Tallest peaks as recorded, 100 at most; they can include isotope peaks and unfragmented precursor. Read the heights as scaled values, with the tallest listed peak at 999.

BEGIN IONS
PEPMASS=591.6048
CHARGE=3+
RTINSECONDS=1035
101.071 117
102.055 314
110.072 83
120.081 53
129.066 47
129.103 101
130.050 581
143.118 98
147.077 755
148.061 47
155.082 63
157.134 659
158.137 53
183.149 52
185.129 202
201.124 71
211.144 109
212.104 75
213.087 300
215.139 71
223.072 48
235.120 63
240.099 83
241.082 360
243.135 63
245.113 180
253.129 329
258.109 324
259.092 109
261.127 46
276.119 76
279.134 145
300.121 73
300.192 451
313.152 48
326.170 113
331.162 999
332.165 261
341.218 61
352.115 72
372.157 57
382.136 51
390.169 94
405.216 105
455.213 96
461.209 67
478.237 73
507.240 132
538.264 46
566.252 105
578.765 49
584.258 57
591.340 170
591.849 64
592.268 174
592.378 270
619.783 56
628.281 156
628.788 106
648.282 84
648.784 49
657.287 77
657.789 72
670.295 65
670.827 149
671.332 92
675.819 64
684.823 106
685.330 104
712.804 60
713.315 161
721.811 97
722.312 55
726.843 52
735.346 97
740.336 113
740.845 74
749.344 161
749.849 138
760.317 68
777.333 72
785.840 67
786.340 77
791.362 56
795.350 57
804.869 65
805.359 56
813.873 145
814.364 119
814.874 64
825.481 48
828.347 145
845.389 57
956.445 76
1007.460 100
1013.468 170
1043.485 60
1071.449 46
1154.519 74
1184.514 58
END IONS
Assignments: internal DKS at 331.162 | y1 at 147.077 | a2 at 157.134 | y1-NH3 at 130.050 | y2-H2O at 258.109 | immonium E at 102.055 | internal DKS 13C at 332.165 | b2 at 185.129 | b13++ at 749.344 | b6 at 713.315 | b11++ at 628.281 | b14++ at 813.873 | b7 at 828.347 | b13++ 13C at 749.849 | immonium Q at 101.071 | b13-H2O++ at 740.336 | internal PDL at 326.170 | y2-NH3 at 259.092 | b11++ 13C at 628.788 | b12++ at 684.823 | b5 at 566.252 | a6 at 685.330 | y12-NH3++ at 721.811 | internal PDLE at 455.213 | immonium H at 110.072 | y13-NH3++ at 786.340 | y2 at 276.119 | b8 at 956.445 | internal SPD at 300.121 | y13-H2O++ at 785.840 | b14-H2O++ at 804.869 | b12-H2O++ at 675.819 | b9 at 1043.485 | internal PDLEE at 584.258 | b14-NH3++ at 805.359 | y12-NH3++ 13C at 722.312 | immonium F at 120.081 | a2 13C at 158.137 | internal EDH at 382.136 | internal DKS-H2O at 313.152 | y1-H2O at 129.066 | a5 at 538.264
Proposed peptides:
#1 AIEDHFDKSPDLEEQ, probability 99%
Mods: none | Theoretical neutral mass: 1771.7901 Da | Precursor error: +1.4 ppm | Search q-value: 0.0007 | Termini: one end was not made by the enzyme

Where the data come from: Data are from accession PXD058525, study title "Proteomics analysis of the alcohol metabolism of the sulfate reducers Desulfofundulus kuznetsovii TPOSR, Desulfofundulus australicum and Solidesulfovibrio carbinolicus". Experimental condition: organism: Desulfofundulus kuznetsovii; strain: TPOSR; material: cells; genotype: wild type; treatment: electron donor: butanol; dose: 5 mM; medium: sulfate basal medium with cobalt and vitamin B12; time: mid-exponential phase; setting: 55 °C. Protein cleavage by trypsin. The fragmentation method was HCD, and the measurements were made on Orbitrap Exploris 480.